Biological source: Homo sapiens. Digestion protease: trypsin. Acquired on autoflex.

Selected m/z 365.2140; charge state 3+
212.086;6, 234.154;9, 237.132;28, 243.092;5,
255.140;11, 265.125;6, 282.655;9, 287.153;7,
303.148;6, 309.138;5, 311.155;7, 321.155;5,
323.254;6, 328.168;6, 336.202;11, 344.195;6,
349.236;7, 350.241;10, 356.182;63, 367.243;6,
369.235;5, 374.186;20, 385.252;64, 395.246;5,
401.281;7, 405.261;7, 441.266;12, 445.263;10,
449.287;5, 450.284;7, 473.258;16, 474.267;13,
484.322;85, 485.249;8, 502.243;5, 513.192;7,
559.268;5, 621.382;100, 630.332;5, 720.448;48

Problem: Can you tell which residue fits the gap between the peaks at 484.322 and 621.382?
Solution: The residue mass of histidine (H) is 137.059, which matches the gap of 137.060.

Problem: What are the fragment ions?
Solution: y3 (385.252), y4 (484.322), y5 (621.382), y6 (720.448), b2 (237.132), b3 (374.186), b4 (473.258), y2-NH3 (255.140), y3-H2O (367.243), y4-NH3^2 (234.154), b3-H2O (356.182), a4 (445.263), internal-VHV (336.202), internal-VHVL (449.287)

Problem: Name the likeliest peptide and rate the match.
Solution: HVHVHVLPR (near certain)